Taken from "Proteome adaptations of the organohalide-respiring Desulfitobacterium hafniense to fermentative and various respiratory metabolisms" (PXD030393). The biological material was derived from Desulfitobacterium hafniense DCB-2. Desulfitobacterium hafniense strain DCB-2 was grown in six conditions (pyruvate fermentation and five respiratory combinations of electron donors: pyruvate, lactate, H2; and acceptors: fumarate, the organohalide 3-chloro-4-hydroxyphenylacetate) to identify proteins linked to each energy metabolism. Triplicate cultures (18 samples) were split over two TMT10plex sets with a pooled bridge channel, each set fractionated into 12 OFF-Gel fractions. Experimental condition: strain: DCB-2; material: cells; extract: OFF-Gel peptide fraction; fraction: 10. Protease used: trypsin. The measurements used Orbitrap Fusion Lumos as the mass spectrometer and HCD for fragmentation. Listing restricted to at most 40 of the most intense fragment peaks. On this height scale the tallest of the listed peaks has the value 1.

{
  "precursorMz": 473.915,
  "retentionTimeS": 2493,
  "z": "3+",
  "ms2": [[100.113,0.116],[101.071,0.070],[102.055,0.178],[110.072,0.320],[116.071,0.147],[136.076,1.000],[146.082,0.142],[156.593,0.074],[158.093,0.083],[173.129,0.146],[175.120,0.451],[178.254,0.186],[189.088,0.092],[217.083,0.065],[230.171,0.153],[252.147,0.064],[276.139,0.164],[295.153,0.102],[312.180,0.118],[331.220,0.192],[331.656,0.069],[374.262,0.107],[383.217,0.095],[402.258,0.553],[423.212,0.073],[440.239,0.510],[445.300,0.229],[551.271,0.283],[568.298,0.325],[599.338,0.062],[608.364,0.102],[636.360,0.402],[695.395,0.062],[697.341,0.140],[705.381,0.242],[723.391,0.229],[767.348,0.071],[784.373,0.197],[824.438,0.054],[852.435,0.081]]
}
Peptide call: [TMT6plex]-TAAYSQ[Deamidated]QGAHR - near certain
PTMs: a TMT 6/10/11-plex tag on the N-terminus and deamidation on Q6
Elemental formula: C57[13C]4H95N18[15N]O20
Theoretical neutral mass: 1418.7105 Da
Share of listed intensity explained: 86%
Cleavages seen: 9 of 10
From protein: DEAD/DEAH box helicase domain protein (Dhaf_1595, B8FPB9)
Organism: Desulfitobacterium hafniense
Neutral mass: 1418.723 Da
Order not shown by the fragments: A3-Y4
Fragment matches:
| m/z | ion |
|---|---|
| 175.120 | y1 |
| 312.180 | y2 |
| 156.593 | y2++ |
| 383.217 | y3 |
| 440.239 | y4 |
| 568.298 | y5 |
| 697.341 | y6 |
| 784.373 | y7 |
| 331.220 | b1 |
| 402.258 | b2 |
| 636.360 | b4 |
| 723.391 | b5 |
| 852.435 | b6 |
| 158.093 | y1-NH3 |
| 295.153 | y2-NH3 |
| 423.212 | y4-NH3 |
| 551.271 | y5-NH3 |
| 276.139 | y5-NH3++ |
| 767.348 | y7-NH3 |
| 705.381 | b5-H2O |
| 374.262 | a2 |
| 445.300 | a3 |
| 608.364 | a4 |
| 695.395 | a5 |
| 824.438 | a6 |
| 189.088 | int. SQ[Deamidated]-CO |
| 217.083 | int. SQ[Deamidated] |
| 101.071 | imm. Q |
| 110.072 | imm. H |
| 136.076 | imm. Y |
| 230.171 | cleaved tag |